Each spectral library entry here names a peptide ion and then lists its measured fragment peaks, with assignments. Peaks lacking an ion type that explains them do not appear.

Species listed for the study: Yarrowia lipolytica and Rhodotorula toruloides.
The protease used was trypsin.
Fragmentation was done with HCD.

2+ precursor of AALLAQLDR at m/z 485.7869
<peaks>
mz 115.086, intensity 8.8, assignment a2
mz 143.081, intensity 9.6, assignment b2
mz 157.133, intensity 3.0, assignment internal AL-28
mz 175.118, intensity 10.8, assignment y1
mz 185.128, intensity 3.8, assignment internal AL
mz 199.180, intensity 15.4, assignment internal LL-28
mz 200.104, intensity 1.1, assignment internal AQ
mz 227.175, intensity 8.6, assignment internal LL
mz 256.165, intensity 38.1, assignment b3
mz 290.146, intensity 4.9, assignment y2
mz 298.212, intensity 2.4, assignment internal ALL
mz 301.667, intensity 1.3, assignment y5^2
mz 313.186, intensity 1.5, assignment internal LAQ
mz 341.255, intensity 4.9, assignment a4
mz 358.209, intensity 2.8, assignment y6^2
mz 369.250, intensity 6.4, assignment b4
mz 386.204, intensity 1.5, assignment y3-17
mz 403.230, intensity 9.8, assignment y3
mz 412.292, intensity 1.4, assignment a5
mz 414.751, intensity 6.5, assignment y7^2
mz 440.285, intensity 2.1, assignment b5
mz 513.276, intensity 2.3, assignment y4-18
mz 514.263, intensity 2.1, assignment y4-17
mz 531.288, intensity 24.6, assignment y4
mz 568.347, intensity 1.1, assignment b6
mz 585.300, intensity 1.8, assignment y5-17
mz 602.326, intensity 100.0, assignment y5
mz 698.383, intensity 1.8, assignment y6-17
mz 715.409, intensity 65.0, assignment y6
mz 828.493, intensity 21.1, assignment y7
mz 899.534, intensity 2.7, assignment y8
</peaks>
Certainty: 0.99

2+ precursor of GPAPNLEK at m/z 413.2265
<peaks>
mz 127.085, intensity 67.2, assignment a2
mz 129.102, intensity 7.1, assignment y1-18
mz 130.086, intensity 5.5, assignment y1-17
mz 141.101, intensity 9.4, assignment internal PA-28
mz 147.111, intensity 9.7, assignment y1
mz 155.080, intensity 61.2, assignment b2
mz 169.096, intensity 8.4, assignment internal PA
mz 198.122, intensity 5.5, assignment a3
mz 212.102, intensity 13.1, assignment internal PN
mz 226.117, intensity 22.3, assignment b3
mz 276.153, intensity 6.2, assignment y2
mz 300.670, intensity 8.4, assignment y5^2
mz 325.185, intensity 9.4, assignment internal PNL
mz 384.715, intensity 17.8, assignment y7^2
mz 389.237, intensity 6.2, assignment y3
mz 404.222, intensity 3.8, assignment p-18^2
mz 454.230, intensity 11.2, assignment internal PNLE
mz 486.260, intensity 3.1, assignment y4-17
mz 503.281, intensity 7.5, assignment y4
mz 600.334, intensity 100.0, assignment y5
mz 662.319, intensity 3.4, assignment b7-17
mz 671.372, intensity 65.1, assignment y6
</peaks>
Certainty: 0.99

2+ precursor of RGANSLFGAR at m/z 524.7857
<peaks>
mz 112.086, intensity 4.8, assignment immonium R-17
mz 120.080, intensity 17.1, assignment immonium F
mz 157.107, intensity 8.4, assignment y1-18
mz 158.091, intensity 11.5, assignment y1-17
mz 175.118, intensity 32.6, assignment y1
mz 286.149, intensity 9.3, assignment y3-17
mz 409.218, intensity 16.1, assignment y8-18^2
mz 433.215, intensity 6.2, assignment y4-17
mz 486.245, intensity 5.2, assignment b5
mz 515.773, intensity 18.0, assignment p-18^2
mz 516.271, intensity 100.0, assignment p-17^2
mz 599.322, intensity 10.5, assignment b6
mz 746.392, intensity 12.3, assignment b7
mz 803.415, intensity 10.7, assignment b8
mz 835.456, intensity 40.2, assignment y8
mz 846.453, intensity 13.4, assignment a9
mz 874.448, intensity 19.8, assignment b9
mz 892.460, intensity 24.8, assignment y9
</peaks>
Certainty: 0.99